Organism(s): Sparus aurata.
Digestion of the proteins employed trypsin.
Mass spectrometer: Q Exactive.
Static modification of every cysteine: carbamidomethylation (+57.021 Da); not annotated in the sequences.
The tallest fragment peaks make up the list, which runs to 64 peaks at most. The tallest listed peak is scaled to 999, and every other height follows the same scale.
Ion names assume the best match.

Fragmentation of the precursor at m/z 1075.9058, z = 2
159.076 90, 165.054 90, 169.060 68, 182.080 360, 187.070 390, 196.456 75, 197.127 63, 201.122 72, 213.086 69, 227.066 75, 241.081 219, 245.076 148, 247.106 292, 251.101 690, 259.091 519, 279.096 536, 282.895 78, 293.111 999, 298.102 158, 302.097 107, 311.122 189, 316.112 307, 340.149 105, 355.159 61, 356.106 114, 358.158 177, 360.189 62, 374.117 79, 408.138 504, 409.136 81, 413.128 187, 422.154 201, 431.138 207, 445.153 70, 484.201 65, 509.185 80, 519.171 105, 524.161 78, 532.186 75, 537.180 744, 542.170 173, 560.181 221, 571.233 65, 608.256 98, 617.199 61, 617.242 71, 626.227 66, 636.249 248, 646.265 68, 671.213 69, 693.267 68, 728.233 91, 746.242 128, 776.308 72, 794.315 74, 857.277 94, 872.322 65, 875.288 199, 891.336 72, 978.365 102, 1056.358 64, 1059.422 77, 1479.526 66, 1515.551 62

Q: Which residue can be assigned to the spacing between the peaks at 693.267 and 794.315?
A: The distance between the peaks is 101.048, which fits the residue mass of threonine (T), 101.048.

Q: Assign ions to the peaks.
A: 159.076 = internal GT, 169.060 = internal GE-H2O, 182.080 = y1, 187.070 = internal GE, 227.066 = internal ED-H2O, 241.081 = internal EE-H2O, 245.076 = internal ED, 251.101 = a2, 259.091 = internal EE, 279.096 = b2, 293.111 = y2-H2O, 298.102 = internal GEE-H2O, 302.097 = internal DEG, 311.122 = y2, 316.112 = internal GEE, 340.149 = internal EEV-H2O, 356.106 = internal EED-H2O, 358.158 = internal EEV, 374.117 = internal EED, 408.138 = b3, 422.154 = y3-H2O, 431.138 = internal GEED, 445.153 = internal EGEE, 509.185 = a4, 519.171 = b4-H2O, 537.180 = b4, 608.256 = a5, 626.227 = y5, 636.249 = b5, 693.267 = b6, 776.308 = b7-H2O, 794.315 = b7, 891.336 = b8-H2O, 978.365 = b9-H2O, 1056.358 = y9, 1515.551 = y14

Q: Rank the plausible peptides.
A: DYEEVGTDSVGEEDEGEEY - very high